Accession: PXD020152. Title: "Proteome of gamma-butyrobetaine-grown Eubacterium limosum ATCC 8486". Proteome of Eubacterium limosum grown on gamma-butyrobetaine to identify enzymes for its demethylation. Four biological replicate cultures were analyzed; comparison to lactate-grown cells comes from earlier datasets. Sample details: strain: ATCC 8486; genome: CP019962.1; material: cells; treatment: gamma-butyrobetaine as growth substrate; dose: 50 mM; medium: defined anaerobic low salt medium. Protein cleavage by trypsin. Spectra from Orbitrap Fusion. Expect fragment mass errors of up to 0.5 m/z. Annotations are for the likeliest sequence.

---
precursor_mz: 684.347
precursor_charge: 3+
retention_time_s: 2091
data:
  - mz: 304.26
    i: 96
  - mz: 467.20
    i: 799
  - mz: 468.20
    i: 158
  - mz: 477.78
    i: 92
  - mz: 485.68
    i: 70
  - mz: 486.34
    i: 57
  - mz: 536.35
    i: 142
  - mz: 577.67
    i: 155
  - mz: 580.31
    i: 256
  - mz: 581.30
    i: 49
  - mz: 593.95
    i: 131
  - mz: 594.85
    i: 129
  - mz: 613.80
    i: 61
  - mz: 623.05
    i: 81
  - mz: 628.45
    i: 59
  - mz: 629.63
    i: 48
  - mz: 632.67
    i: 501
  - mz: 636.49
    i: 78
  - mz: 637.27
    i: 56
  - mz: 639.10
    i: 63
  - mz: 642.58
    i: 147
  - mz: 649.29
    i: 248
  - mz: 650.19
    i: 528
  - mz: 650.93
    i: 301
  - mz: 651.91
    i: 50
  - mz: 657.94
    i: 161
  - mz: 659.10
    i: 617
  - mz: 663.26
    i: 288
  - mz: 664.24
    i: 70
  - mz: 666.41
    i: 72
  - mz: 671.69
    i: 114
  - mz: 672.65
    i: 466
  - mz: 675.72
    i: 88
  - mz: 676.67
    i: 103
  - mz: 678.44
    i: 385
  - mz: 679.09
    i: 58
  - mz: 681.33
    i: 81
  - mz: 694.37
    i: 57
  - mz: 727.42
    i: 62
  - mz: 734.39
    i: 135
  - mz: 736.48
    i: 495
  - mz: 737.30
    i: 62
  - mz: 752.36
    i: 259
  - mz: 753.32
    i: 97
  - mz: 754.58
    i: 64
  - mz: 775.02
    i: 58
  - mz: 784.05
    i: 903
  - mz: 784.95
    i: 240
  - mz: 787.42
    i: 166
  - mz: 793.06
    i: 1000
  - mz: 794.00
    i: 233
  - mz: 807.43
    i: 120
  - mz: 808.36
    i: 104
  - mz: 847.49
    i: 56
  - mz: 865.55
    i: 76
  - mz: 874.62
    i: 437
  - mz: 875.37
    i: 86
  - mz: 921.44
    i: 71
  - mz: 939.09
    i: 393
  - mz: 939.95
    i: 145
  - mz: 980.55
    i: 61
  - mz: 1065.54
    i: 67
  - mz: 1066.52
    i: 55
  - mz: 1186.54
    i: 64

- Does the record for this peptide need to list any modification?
  No, nothing to report.

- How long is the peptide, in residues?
  Residue count: 17.

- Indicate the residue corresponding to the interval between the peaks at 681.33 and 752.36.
  The gap comes to 71.03. The residue that fits is alanine (A), residue mass 71.04.

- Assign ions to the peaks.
  304.26  y2+ +ER
467.20  y3+ +Y
580.31  y4+ +L
681.33  y5+ +T
752.36  y6+ +A
980.55  y8+ +DL
623.05  y10++ +YT
694.37  b6+
807.43  b7+ +L
485.68  b8++ +Y
536.35  b9++ +T
1186.54  b10+ +D
593.95  b10++
650.19  b11++ +L
736.48  b13++ +AT
793.06  b14++ +L
874.62  b15++ +Y
939.09  b16++ +E
663.26  y5-H2O+
734.39  y6-H2O+
847.49  y7-H2O+
613.80  y10-H2O++
727.42  b13-H2O++
784.05  b14-H2O++
666.41  a6+
678.44  precursor-H2O+++
468.20  y3+ M+1
581.30  y4+ M+1
753.32  y6+ M+1

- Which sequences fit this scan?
  RGYPGYLYTDLATLYER (0.99)